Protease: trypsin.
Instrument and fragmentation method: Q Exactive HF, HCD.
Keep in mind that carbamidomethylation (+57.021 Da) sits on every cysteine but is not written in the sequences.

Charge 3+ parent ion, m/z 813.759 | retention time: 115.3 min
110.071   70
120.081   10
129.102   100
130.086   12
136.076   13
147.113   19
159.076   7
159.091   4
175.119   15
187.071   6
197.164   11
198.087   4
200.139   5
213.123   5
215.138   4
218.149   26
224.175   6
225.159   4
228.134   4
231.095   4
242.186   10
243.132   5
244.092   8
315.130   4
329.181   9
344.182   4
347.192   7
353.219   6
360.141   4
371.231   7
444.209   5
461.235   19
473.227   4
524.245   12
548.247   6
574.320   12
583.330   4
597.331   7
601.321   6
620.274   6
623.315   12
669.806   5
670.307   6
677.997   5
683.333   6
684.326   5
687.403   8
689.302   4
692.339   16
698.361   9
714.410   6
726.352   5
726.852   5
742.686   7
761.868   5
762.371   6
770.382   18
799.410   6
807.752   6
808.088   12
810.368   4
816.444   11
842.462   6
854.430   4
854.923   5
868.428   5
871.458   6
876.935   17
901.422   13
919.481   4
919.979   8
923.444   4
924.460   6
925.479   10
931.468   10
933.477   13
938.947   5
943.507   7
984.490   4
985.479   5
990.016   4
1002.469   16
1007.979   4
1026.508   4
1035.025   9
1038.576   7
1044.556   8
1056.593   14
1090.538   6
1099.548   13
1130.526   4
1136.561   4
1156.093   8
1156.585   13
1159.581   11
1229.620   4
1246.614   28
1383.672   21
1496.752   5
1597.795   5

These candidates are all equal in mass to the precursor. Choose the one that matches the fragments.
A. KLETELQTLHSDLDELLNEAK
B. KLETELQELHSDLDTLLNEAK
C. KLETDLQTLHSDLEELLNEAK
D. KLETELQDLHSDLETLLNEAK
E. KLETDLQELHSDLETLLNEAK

Option A. b and y ions matched to peaks: 33 for A, 21 for B, 16 for C, 21 for D and 15 for E.

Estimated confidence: 0.99
What each peak is:
* 147.113 = y1
* 218.149 = y2
* 347.192 = y3
* 461.235 = y4
* 574.320 = y5
* 687.403 = y6
* 816.444 = y7
* 931.468 = y8
* 1044.556 = y9
* 1159.581 = y10
* 1246.614 = y11
* 1383.672 = y12
* 692.339 = y12^2
* 1496.752 = y13
* 1597.795 = y14
* 799.410 = y14^2
* 919.979 = y16^2
* 984.490 = y17^2
* 1035.025 = y18^2
* 1099.548 = y19^2
* 1156.093 = y20^2
* 242.186 = b2
* 371.231 = b3
* 601.321 = b5
* 714.410 = b6
* 842.462 = b7
* 943.507 = b8
* 1056.593 = b9
* 597.331 = b10^2
* 698.361 = b12^2
* 876.935 = b15^2
* 933.477 = b16^2
* 990.016 = b17^2
* 129.102 = y1-18
* 130.086 = y1-17
* 200.139 = y2-18
* 329.181 = y3-18
* 444.209 = y4-17
* 683.333 = y12-18^2
* 854.430 = y15-18^2
* 854.923 = y15-17^2
* 1026.508 = y18-17^2
* 1090.538 = y19-18^2
* 224.175 = b2-18
* 225.159 = b2-17
* 353.219 = b3-18
* 1038.576 = b9-18
* 868.428 = b15-17^2
* 807.752 = p-18^3
* 808.088 = p-17^3
* 215.138 = TL internal
* 228.134 = LN internal
* 231.095 = ET internal
* 243.132 = LE internal
* 244.092 = NE internal
* 315.130 = NEA internal
* 344.182 = LET internal
* 360.141 = ETE internal
* 473.227 = LETE internal
* 110.071 = immonium H
* 1156.585 = y20^2 M+1